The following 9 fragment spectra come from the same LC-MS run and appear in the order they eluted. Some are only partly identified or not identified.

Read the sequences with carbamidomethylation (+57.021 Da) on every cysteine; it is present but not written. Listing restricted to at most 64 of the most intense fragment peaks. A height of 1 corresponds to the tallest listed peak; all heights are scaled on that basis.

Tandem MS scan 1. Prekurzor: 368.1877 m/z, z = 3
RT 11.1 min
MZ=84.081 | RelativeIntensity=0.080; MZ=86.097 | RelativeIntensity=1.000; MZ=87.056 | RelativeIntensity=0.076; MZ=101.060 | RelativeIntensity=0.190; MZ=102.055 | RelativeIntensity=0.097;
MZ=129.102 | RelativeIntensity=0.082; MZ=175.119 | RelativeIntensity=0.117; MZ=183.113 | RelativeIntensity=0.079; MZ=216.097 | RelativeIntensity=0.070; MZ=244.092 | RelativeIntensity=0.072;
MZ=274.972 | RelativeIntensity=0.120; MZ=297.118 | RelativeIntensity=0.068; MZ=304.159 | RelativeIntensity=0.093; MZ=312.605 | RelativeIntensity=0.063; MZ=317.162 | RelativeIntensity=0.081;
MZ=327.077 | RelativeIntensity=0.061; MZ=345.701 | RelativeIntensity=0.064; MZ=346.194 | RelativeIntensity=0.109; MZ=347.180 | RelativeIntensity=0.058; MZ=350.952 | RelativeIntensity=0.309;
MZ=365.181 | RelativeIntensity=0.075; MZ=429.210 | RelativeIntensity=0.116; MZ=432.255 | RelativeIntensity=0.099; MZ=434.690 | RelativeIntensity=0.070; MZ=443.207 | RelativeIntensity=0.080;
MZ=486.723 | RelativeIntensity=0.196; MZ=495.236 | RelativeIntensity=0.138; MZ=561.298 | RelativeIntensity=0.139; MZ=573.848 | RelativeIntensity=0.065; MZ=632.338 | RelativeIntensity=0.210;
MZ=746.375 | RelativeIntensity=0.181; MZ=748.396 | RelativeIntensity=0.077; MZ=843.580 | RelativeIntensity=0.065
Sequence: LNENAEKER (99%)
Molecular formula: C44H75N15O18
Mass error: -0.2 ppm
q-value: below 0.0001
Stretches of unproven order: N2-E3
What each peak is: imm K-NH3 (84.081) | imm L/I (86.097) | imm N (87.056) | imm E (102.055) | y1 (175.119) | internal NE-CO (216.097) | internal NE (244.092) | y2 (304.159) | y6-NH3++ (365.181) | y7-H2O++ (429.210) | y3 (432.255) | y8-NH3++ (486.723) | y8++ (495.236) | y4 (561.298) | y5 (632.338) | y6 (746.375)

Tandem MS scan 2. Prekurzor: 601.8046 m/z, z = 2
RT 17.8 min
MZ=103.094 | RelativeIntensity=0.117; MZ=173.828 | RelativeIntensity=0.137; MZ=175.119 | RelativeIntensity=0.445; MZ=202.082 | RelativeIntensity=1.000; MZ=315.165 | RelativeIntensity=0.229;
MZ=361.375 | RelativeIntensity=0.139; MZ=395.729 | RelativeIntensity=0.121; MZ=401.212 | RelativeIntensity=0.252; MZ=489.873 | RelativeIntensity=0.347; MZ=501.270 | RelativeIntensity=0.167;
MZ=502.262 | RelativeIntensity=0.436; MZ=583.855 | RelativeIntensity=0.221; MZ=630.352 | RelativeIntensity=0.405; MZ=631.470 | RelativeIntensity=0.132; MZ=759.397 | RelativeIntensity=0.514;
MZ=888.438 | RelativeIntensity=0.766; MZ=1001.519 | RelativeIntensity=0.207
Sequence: SNIEEKTPER (99%)
Molecular formula: C49H83N15O20
Mass error: +0.6 ppm
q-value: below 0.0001
Stretches of unproven order: S1-N2, P8-E9
What each peak is: y1 (175.119) | b2 (202.082) | b3 (315.165) | y3 (401.212) | y8++ (501.270) | y4 (502.262) | y5 (630.352) | y6 (759.397) | y7 (888.438) | y8 (1001.519)

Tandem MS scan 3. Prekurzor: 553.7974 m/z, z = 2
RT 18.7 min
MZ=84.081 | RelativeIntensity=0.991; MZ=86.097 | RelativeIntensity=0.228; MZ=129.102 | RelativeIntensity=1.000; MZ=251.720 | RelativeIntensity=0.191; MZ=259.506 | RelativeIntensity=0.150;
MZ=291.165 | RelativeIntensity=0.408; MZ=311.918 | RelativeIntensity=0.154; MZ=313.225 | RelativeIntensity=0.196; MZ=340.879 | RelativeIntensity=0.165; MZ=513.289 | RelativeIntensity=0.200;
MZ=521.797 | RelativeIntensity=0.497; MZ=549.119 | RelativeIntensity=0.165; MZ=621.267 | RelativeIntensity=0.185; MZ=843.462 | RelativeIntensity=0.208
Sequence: KAIQM(ox)LDSGK (60%)
What each peak is: imm K-NH3 (84.081) | imm L/I (86.097) | y1-H2O (129.102) | y3 (291.165) | b3 (313.225) | precursor-CH4SO++ (521.797) | y8-CH4SO (843.462)

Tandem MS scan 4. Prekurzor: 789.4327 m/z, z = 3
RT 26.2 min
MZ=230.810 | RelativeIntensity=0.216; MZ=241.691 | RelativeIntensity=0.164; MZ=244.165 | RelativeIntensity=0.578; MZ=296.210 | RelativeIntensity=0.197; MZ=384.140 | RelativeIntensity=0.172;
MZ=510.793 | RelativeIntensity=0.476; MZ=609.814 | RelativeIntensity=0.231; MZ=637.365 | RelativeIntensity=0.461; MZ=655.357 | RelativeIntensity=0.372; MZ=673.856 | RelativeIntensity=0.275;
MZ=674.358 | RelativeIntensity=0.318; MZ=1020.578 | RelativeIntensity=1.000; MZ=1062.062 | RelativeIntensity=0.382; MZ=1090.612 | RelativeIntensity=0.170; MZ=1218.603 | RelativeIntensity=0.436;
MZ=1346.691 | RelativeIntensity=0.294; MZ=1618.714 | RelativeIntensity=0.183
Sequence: VRKQDVEAYEKPSAKPAPQPK (60%)
What each peak is: y2 (244.165) | y10++ (510.793) | b10++ (609.814) | y6 (637.365) | b11++ (673.856) | b11++ isotope (674.358) | y10 (1020.578) | b19++ (1062.062) | b10 (1218.603) | b11 (1346.691)

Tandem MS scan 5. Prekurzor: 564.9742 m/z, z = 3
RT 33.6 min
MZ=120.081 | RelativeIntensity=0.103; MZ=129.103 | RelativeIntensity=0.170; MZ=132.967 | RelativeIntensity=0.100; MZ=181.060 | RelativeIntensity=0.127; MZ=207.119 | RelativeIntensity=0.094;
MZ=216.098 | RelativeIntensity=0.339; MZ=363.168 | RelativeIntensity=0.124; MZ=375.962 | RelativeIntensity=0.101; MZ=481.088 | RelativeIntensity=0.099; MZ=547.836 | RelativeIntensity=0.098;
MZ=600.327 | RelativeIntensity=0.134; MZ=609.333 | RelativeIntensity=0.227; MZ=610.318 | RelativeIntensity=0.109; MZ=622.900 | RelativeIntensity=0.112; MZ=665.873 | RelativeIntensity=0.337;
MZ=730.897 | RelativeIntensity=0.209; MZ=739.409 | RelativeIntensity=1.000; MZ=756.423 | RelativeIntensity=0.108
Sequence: SQFLQNGHHILSRR (60%)
What each peak is: imm F (120.081) | b2 (216.098) | b3 (363.168) | y10-H2O++ (600.327) | y10++ (609.333) | y11++ (665.873) | y12-NH3++ (730.897) | y12++ (739.409)

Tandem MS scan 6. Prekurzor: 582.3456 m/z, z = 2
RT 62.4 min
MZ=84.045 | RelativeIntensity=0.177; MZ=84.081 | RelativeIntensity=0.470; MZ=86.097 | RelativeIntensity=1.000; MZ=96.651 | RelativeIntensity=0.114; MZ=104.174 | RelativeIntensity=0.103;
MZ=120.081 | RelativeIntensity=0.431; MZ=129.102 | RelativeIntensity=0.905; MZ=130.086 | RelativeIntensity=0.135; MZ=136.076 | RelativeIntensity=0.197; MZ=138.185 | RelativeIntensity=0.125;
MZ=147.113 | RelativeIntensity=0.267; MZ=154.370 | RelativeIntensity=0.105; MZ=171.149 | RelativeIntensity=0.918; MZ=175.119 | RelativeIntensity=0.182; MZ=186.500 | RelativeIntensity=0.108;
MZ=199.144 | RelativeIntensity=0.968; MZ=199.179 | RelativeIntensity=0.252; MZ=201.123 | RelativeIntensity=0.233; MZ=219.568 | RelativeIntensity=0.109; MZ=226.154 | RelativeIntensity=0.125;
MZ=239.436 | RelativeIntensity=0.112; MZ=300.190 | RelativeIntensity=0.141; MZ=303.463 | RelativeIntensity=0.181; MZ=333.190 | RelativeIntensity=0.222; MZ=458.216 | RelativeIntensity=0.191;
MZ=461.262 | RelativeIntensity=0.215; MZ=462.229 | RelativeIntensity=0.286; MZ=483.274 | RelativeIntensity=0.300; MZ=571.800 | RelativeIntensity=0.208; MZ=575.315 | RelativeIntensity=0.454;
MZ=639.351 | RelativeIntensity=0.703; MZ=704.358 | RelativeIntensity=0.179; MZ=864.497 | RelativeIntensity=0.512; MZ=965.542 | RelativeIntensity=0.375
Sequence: VVTPKPFTFK (90%)
Molecular formula: C58H90N12O13
Mass error: +1.4 ppm
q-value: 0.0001
Stretches of unproven order: P4-K5, P6-F9
What each peak is: imm K-NH3 (84.081) | imm F (120.081) | y1-H2O (129.102) | y1-NH3 (130.086) | y1 (147.113) | a2 (171.149) | b2 (199.144) | internal VT (201.123) | internal PK (226.154) | b3 (300.190) | y8++ (483.274) | y5 (639.351) | y7 (864.497) | y8 (965.542)

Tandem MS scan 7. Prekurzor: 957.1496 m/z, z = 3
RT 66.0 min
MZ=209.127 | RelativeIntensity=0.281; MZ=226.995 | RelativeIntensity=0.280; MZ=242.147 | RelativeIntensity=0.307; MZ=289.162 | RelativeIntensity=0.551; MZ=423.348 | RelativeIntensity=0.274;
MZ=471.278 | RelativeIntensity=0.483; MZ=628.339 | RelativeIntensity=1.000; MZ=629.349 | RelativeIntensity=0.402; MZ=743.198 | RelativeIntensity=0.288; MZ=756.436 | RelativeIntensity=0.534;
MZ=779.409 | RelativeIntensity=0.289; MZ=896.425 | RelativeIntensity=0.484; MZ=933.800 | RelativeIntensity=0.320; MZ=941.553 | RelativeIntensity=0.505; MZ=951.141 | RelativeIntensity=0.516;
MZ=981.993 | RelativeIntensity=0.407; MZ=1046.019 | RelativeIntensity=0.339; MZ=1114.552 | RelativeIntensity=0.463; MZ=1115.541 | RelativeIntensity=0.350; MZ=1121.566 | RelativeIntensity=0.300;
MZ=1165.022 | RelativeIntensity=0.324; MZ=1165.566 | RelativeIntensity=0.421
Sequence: AIGVEATHEGSVLDYEAADGKKPLENR (90%)
Molecular formula: C123H197N35O44
Mass error: +0.6 ppm
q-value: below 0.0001
Stretches of unproven order: A1-G3, V4-T7, E9-D19, G20-K21, P23-E25, N26-R27
What each peak is: b3 (242.147) | y2 (289.162) | y8++ (471.278) | y5 (628.339) | y6 (756.436) | b8 (779.409) | y8 (941.553) | precursor-H2O+++ (951.141) | y19++ (1046.019) | y20++ (1114.552) | b22++ (1121.566)

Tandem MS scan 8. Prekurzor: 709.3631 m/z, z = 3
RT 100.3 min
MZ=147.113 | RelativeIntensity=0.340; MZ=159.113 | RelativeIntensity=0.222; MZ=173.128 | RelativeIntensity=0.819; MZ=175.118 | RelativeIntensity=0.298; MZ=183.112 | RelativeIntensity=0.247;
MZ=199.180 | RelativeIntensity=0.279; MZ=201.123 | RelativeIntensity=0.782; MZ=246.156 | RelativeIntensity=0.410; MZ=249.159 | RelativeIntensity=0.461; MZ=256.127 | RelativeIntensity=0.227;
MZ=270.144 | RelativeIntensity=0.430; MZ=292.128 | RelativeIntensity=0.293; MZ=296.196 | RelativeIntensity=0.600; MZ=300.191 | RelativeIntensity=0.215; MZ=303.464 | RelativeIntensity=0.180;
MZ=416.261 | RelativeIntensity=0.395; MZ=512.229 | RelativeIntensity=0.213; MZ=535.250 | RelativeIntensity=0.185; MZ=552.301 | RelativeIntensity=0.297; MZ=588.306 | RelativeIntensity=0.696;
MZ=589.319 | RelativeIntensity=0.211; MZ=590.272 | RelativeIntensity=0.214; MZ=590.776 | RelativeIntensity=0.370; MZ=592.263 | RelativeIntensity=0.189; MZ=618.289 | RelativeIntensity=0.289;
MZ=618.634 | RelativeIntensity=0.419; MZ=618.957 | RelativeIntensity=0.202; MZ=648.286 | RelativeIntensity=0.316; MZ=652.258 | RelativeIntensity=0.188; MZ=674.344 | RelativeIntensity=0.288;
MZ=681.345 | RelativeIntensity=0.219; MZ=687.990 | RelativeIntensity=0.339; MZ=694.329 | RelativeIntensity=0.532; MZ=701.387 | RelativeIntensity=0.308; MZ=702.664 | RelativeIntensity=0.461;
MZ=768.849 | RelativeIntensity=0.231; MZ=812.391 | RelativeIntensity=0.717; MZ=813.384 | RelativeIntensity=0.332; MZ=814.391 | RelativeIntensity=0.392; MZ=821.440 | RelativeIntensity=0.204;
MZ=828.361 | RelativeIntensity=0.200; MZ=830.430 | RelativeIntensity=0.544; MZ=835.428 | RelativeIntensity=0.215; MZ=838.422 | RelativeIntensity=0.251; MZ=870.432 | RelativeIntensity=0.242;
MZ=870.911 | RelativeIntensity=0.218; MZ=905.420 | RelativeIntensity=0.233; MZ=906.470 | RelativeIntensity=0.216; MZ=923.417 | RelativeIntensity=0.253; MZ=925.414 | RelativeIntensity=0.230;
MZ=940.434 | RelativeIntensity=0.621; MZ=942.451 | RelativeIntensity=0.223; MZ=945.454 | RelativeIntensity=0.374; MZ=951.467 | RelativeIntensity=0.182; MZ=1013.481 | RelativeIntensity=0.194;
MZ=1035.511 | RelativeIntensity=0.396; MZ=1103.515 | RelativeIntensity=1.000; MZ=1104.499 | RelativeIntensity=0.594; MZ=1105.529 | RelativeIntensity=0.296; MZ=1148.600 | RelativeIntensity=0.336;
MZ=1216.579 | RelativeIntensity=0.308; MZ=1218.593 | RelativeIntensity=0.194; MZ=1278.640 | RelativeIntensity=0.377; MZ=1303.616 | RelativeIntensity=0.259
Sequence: LSSVLADYEIEAAM(ox)IDNKK (90%)
Molecular formula: C92H152N22O33S
Mass error: +2.9 ppm
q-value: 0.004
Stretches of unproven order: L1-S2, S3-V4, L5-E9, A13-K18
What each peak is: y1 (147.113) | a2 (173.128) | b2-H2O (183.112) | b2 (201.123) | b3-H2O (270.144) | y7 (835.428) | y15++ (870.432) | y8 (906.470) | y9 (1035.511) | y10 (1148.600)

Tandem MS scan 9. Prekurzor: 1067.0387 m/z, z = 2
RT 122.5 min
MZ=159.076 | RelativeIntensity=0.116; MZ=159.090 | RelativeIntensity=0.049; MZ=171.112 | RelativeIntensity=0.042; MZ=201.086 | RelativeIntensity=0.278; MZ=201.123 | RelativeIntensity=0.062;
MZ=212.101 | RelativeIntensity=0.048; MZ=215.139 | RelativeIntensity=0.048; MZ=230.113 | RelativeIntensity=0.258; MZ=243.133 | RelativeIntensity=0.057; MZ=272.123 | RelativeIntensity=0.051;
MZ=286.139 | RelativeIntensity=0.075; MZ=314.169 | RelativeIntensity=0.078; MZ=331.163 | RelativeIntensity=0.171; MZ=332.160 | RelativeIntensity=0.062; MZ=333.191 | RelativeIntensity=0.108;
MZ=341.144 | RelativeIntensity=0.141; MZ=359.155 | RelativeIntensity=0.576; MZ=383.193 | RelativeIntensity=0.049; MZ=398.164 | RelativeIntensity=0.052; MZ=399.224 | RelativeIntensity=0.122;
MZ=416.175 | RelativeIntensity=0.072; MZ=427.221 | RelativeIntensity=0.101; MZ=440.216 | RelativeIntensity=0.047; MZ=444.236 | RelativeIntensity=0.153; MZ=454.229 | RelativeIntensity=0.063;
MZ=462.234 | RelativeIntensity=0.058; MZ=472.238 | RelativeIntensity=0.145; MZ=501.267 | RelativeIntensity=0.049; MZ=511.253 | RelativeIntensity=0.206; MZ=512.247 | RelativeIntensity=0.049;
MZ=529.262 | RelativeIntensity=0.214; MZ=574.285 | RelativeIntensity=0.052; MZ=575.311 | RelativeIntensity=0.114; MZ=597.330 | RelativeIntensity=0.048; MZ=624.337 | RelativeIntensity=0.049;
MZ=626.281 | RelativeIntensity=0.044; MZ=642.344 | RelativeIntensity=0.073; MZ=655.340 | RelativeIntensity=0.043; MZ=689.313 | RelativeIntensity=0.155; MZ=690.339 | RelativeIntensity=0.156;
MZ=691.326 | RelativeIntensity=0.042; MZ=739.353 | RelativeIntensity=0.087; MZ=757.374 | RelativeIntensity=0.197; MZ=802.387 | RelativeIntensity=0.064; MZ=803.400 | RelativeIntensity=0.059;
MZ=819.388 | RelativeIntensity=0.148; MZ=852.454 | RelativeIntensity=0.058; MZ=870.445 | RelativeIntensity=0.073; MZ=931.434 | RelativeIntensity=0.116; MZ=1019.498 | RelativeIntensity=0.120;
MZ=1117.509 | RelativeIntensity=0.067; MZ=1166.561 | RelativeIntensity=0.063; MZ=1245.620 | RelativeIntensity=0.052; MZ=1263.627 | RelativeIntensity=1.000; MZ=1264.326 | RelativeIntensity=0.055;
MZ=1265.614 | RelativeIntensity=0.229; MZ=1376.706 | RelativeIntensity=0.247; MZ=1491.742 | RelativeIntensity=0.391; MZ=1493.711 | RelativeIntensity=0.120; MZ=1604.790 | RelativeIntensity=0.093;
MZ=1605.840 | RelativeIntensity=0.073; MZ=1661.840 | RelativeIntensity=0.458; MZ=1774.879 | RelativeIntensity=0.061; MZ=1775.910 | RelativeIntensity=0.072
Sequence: SAAEIGIDLPFSIEDLEWK (99%)
Molecular formula: C98H149N21O32
Mass error: -2.3 ppm
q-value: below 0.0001
Stretches of unproven order: S1-A2, S12-I13, W18-K19
What each peak is: b2 (159.076) | imm W (159.090) | internal IG (171.112) | internal AE (201.086) | internal SI (201.123) | b3-H2O (212.101) | internal EI-CO (215.139) | b3 (230.113) | internal EI (243.133) | internal AAE (272.123) | internal GID (286.139) | internal AEI (314.169) | a4 (331.163) | internal PFS (332.160) | y2 (333.191) | b4-H2O (341.144) | b4 (359.155) | internal IGID (399.224) | b5-H2O (454.229) | y3 (462.234) | b5 (472.238) | a6 (501.267) | b6-H2O (511.253) | b6 (529.262) | internal PFSIE (574.285) | y4 (575.311) | b7-H2O (624.337) | b7 (642.344) | internal PFSIED (689.313) | y5 (690.339) | b8-H2O (739.353) | b8 (757.374) | y6 (819.388) | b9-H2O (852.454) | b9 (870.445) | y8 (1019.498) | y9 (1166.561) | y10-H2O (1245.620) | y10 (1263.627) | y11 (1376.706) | y12 (1491.742) | y13 (1604.790) | y14 (1661.840)

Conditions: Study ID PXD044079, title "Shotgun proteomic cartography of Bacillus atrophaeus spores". The origin of the sample is Bacillus atrophaeus ATCC 9372. Conditions of this sample: strain: ATCC 9372; material: spores; extract: SDS-PAGE single band, trypsin digest. The digesting enzyme was trypsin. Run on Q Exactive HF.